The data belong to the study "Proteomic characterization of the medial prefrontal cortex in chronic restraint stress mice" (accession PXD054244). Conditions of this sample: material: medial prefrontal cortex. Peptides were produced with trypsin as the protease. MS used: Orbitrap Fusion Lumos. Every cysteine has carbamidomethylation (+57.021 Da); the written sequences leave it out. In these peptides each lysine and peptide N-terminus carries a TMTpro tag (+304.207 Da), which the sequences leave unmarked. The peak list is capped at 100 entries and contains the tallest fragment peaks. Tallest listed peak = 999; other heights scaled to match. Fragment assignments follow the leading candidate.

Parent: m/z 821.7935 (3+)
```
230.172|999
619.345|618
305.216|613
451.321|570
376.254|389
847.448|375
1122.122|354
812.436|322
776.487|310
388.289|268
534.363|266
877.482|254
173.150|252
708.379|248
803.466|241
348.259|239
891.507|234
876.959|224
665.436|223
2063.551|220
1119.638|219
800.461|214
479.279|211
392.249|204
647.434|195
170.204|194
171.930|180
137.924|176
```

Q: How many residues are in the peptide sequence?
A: A total of 13 residues.

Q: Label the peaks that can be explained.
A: 451.321: y1+; 376.254: b1+; 619.345: b3+; 847.448: b5+; 812.436: b9++; 876.959: b10++; 776.487: y4-CH4SO+; 891.507: y5-CH4SO+; 800.461: y8-NH3++; 348.259: a1+; 305.216: whole tag

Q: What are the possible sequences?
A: AQDLDKTQDELM(+15.99)K, probability 99%

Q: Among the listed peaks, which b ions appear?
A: b1, b3, b5, b9 and b10.

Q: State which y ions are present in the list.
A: y1.

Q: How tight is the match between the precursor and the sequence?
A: Computed m/z 821.7909, giving +3.2 ppm error.

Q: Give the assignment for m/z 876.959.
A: The ion b10++ gives the peak at m/z 876.959; it corresponds to the first 10 residues (AQDLDKTQDE), charge 2+.